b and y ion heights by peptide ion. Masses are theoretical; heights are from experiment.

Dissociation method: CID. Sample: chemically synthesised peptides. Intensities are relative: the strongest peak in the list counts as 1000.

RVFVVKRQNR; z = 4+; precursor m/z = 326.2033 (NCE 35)
- mz 145.085 intensity 1 (y2++)
- mz 175.119 intensity 25 (y1)
- mz 191.779 intensity 1 (y4+++)
- mz 202.126 intensity 3 (b3++)
- mz 209.114 intensity 2 (y3++)
- mz 256.177 intensity 139 (b2)
- mz 267.500 intensity 125 (y6+++)
- mz 287.164 intensity 46 (y4++)
- mz 289.162 intensity 6 (y2)
- mz 295.864 intensity 23 (b7+++)
- mz 300.523 intensity 69 (y7+++)
- mz 338.550 intensity 4 (b8+++)
- mz 349.545 intensity 25 (y8+++)
- mz 351.212 intensity 453 (y5++)
- mz 376.565 intensity 24 (b9+++)
- mz 382.568 intensity 57 (y9+++)
- mz 400.746 intensity 1000 (y6++)
- mz 403.245 intensity 326 (b3)
- mz 417.220 intensity 11 (y3)
- mz 443.293 intensity 3 (b7++)
- mz 450.280 intensity 180 (y7++)
- mz 502.314 intensity 129 (b4)
- mz 507.322 intensity 1 (b8++)
- mz 523.815 intensity 35 (y8++)
- mz 564.343 intensity 1 (b9++)
- mz 573.322 intensity 11 (y4)
- mz 573.349 intensity 11 (y9++)
- mz 601.382 intensity 5 (b5)
- mz 729.477 intensity 1 (b6)

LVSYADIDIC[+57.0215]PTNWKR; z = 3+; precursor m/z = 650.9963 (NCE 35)
- mz 213.160 intensity 289 (b2)
- mz 245.150 intensity 5 (y3++)
- mz 300.192 intensity 64 (b3)
- mz 302.172 intensity 8 (y4++)
- mz 303.214 intensity 13 (y2)
- mz 352.696 intensity 14 (y5++)
- mz 401.222 intensity 48 (y6++)
- mz 463.255 intensity 36 (b4)
- mz 489.293 intensity 20 (y3)
- mz 534.292 intensity 92 (b5)
- mz 537.779 intensity 295 (y8++)
- mz 595.293 intensity 112 (y9++)
- mz 603.336 intensity 54 (y4)
- mz 651.835 intensity 5 (y10++)
- mz 704.384 intensity 25 (y5)
- mz 709.348 intensity 579 (y11++)
- mz 744.867 intensity 1000 (y12++)
- mz 762.403 intensity 31 (b7)
- mz 801.437 intensity 139 (y6)
- mz 826.398 intensity 561 (y13++)
- mz 877.430 intensity 41 (b8)
- mz 888.935 intensity 30 (b15++)
- mz 961.467 intensity 45 (y7)
- mz 990.514 intensity 27 (b9)
- mz 1074.551 intensity 41 (y8)
- mz 1150.545 intensity 8 (b10)
- mz 1247.598 intensity 23 (b11)
- mz 1302.662 intensity 8 (y10)
- mz 1417.689 intensity 1 (y11)

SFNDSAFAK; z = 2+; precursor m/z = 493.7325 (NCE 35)
- mz 147.113 intensity 18 (y1)
- mz 218.150 intensity 31 (y2)
- mz 235.108 intensity 263 (b2)
- mz 349.151 intensity 9 (b3)
- mz 365.218 intensity 45 (y3)
- mz 376.682 intensity 33 (y7++)
- mz 436.255 intensity 29 (y4)
- mz 450.217 intensity 45 (y8++)
- mz 464.178 intensity 35 (b4)
- mz 523.287 intensity 54 (y5)
- mz 551.210 intensity 15 (b5)
- mz 622.247 intensity 14 (b6)
- mz 638.314 intensity 135 (y6)
- mz 752.357 intensity 1000 (y7)
- mz 769.315 intensity 24 (b7)
- mz 840.352 intensity 28 (b8)
- mz 899.426 intensity 5 (y8)

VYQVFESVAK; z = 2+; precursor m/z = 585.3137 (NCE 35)
- mz 218.150 intensity 50 (y2)
- mz 263.139 intensity 301 (b2)
- mz 317.218 intensity 55 (y3)
- mz 340.684 intensity 26 (y6++)
- mz 391.198 intensity 510 (b3)
- mz 404.250 intensity 230 (y4)
- mz 454.248 intensity 315 (y8++)
- mz 490.266 intensity 291 (b4)
- mz 533.293 intensity 273 (y5)
- mz 535.779 intensity 196 (y9++)
- mz 637.334 intensity 127 (b5)
- mz 680.361 intensity 856 (y6)
- mz 766.377 intensity 139 (b6)
- mz 779.430 intensity 907 (y7)
- mz 853.409 intensity 44 (b7)
- mz 907.488 intensity 1000 (y8)
- mz 952.477 intensity 37 (b8)
- mz 1023.515 intensity 65 (b9)
- mz 1070.552 intensity 43 (y9)

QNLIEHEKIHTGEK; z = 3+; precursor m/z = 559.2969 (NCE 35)
- mz 167.092 intensity 4 (y3++)
- mz 243.109 intensity 78 (b2)
- mz 276.155 intensity 112 (y2)
- mz 286.145 intensity 66 (y5++)
- mz 333.177 intensity 80 (y3)
- mz 342.687 intensity 105 (y6++)
- mz 356.193 intensity 60 (b3)
- mz 368.193 intensity 9 (b6++)
- mz 406.735 intensity 186 (y7++)
- mz 432.714 intensity 19 (b7++)
- mz 434.225 intensity 210 (y4)
- mz 469.277 intensity 29 (b4)
- mz 471.256 intensity 172 (y8++)
- mz 496.762 intensity 39 (b8++)
- mz 539.786 intensity 600 (y9++)
- mz 571.283 intensity 261 (y5)
- mz 598.320 intensity 28 (b5)
- mz 604.307 intensity 1000 (y10++)
- mz 621.833 intensity 22 (b10++)
- mz 660.849 intensity 952 (y11++)
- mz 672.357 intensity 20 (b11++)
- mz 684.367 intensity 341 (y6)
- mz 700.868 intensity 40 (b12++)
- mz 717.391 intensity 896 (y12++)
- mz 735.378 intensity 26 (b6)
- mz 765.389 intensity 494 (b13++)
- mz 774.412 intensity 199 (y13++)
- mz 812.462 intensity 143 (y7)
- mz 864.421 intensity 14 (b7)
- mz 941.505 intensity 59 (y8)
- mz 992.516 intensity 5 (b8)
- mz 1078.564 intensity 2 (y9)
- mz 1105.600 intensity 1 (b9)
- mz 1207.607 intensity 1 (y10)

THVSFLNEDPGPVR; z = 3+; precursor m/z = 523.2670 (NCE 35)
- mz 175.119 intensity 75 (y1)
- mz 186.124 intensity 17 (y3++)
- mz 213.111 intensity 6 (b4++)
- mz 239.114 intensity 46 (b2)
- mz 263.161 intensity 1000 (y5++)
- mz 274.187 intensity 17 (y2)
- mz 320.674 intensity 174 (y6++)
- mz 338.182 intensity 58 (b3)
- mz 343.187 intensity 51 (b6++)
- mz 371.240 intensity 162 (y3)
- mz 385.196 intensity 80 (y7++)
- mz 400.208 intensity 118 (b7++)
- mz 425.214 intensity 65 (b4)
- mz 428.262 intensity 235 (y4)
- mz 442.217 intensity 209 (y8++)
- mz 464.730 intensity 730 (b8++)
- mz 498.759 intensity 63 (y9++)
- mz 525.314 intensity 59 (y5)
- mz 570.770 intensity 94 (b10++)
- mz 572.283 intensity 178 (b5)
- mz 572.293 intensity 178 (y10++)
- mz 599.280 intensity 85 (b11++)
- mz 640.341 intensity 323 (y6)
- mz 647.807 intensity 9 (b12++)
- mz 665.344 intensity 16 (y12++)
- mz 685.367 intensity 581 (b6)
- mz 697.341 intensity 92 (b13++)
- mz 733.873 intensity 4 (y13++)
- mz 769.384 intensity 94 (y7)
- mz 799.410 intensity 299 (b7)
- mz 883.427 intensity 25 (y8)
- mz 928.452 intensity 66 (b8)
- mz 996.511 intensity 1 (y9)
- mz 1043.479 intensity 309 (b9)
- mz 1140.532 intensity 1 (b10)
- mz 1197.553 intensity 1 (b11)

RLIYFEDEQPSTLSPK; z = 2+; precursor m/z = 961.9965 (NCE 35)
- mz 270.192 intensity 2 (b2)
- mz 331.198 intensity 141 (y3)
- mz 383.277 intensity 50 (b3)
- mz 444.282 intensity 27 (y4)
- mz 493.761 intensity 2 (y9++)
- mz 533.764 intensity 19 (b8++)
- mz 545.329 intensity 59 (y5)
- mz 546.340 intensity 87 (b4)
- mz 551.275 intensity 3 (y10++)
- mz 597.793 intensity 31 (b9++)
- mz 632.361 intensity 37 (y6)
- mz 646.320 intensity 14 (b10++)
- mz 689.330 intensity 10 (y12++)
- mz 693.408 intensity 111 (b5)
- mz 729.414 intensity 420 (y7)
- mz 796.901 intensity 7 (b13++)
- mz 822.451 intensity 276 (b6)
- mz 827.404 intensity 4 (y14++)
- mz 840.417 intensity 213 (b14++)
- mz 857.473 intensity 102 (y8)
- mz 888.944 intensity 7 (b15++)
- mz 937.478 intensity 1000 (b7)
- mz 986.515 intensity 532 (y9)
- mz 1066.520 intensity 360 (b8)
- mz 1101.542 intensity 151 (y10)
- mz 1194.579 intensity 994 (b9)
- mz 1230.585 intensity 36 (y11)
- mz 1291.632 intensity 28 (b10)
- mz 1377.653 intensity 38 (y12)
- mz 1378.664 intensity 119 (b11)
- mz 1479.711 intensity 92 (b12)
- mz 1540.717 intensity 37 (y13)
- mz 1592.796 intensity 262 (b13)
- mz 1653.801 intensity 28 (y14)
- mz 1679.828 intensity 543 (b14)
- mz 1766.885 intensity 17 (y15)
- mz 1776.880 intensity 7 (b15)

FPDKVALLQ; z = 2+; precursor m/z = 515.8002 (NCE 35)
- mz 147.076 intensity 53 (y1)
- mz 245.128 intensity 71 (b2)
- mz 260.160 intensity 212 (y2)
- mz 294.163 intensity 2 (b5++)
- mz 360.155 intensity 45 (b3)
- mz 373.245 intensity 51 (y3)
- mz 386.224 intensity 45 (b7++)
- mz 393.740 intensity 12 (y7++)
- mz 442.266 intensity 667 (y8++)
- mz 442.766 intensity 498 (b8++)
- mz 444.282 intensity 41 (y4)
- mz 488.250 intensity 123 (b4)
- mz 543.350 intensity 20 (y5)
- mz 587.319 intensity 80 (b5)
- mz 658.356 intensity 159 (b6)
- mz 671.445 intensity 36 (y6)
- mz 771.440 intensity 422 (b7)
- mz 786.472 intensity 232 (y7)
- mz 883.525 intensity 177 (y8)
- mz 884.524 intensity 1000 (b8)

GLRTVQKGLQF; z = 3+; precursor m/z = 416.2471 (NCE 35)
- mz 166.086 intensity 169 (y1)
- mz 171.113 intensity 11 (b2)
- mz 214.634 intensity 1 (b4++)
- mz 264.169 intensity 60 (b5++)
- mz 294.145 intensity 9 (y2)
- mz 296.676 intensity 7 (y5++)
- mz 327.214 intensity 29 (b3)
- mz 328.198 intensity 33 (b6++)
- mz 392.245 intensity 28 (b7++)
- mz 407.229 intensity 3 (y3)
- mz 410.240 intensity 3 (y7++)
- mz 420.756 intensity 2 (b8++)
- mz 428.262 intensity 11 (b4)
- mz 464.250 intensity 7 (y4)
- mz 477.298 intensity 99 (b9++)
- mz 527.330 intensity 41 (b5)
- mz 538.814 intensity 44 (y9++)
- mz 541.327 intensity 1000 (b10++)
- mz 592.345 intensity 20 (y5)
- mz 595.356 intensity 1 (y10++)
- mz 655.389 intensity 51 (b6)
- mz 720.404 intensity 21 (y6)
- mz 783.484 intensity 2 (b7)
- mz 819.472 intensity 1 (y7)
- mz 840.505 intensity 1 (b8)
- mz 920.520 intensity 1 (y8)
- mz 953.589 intensity 1 (b9)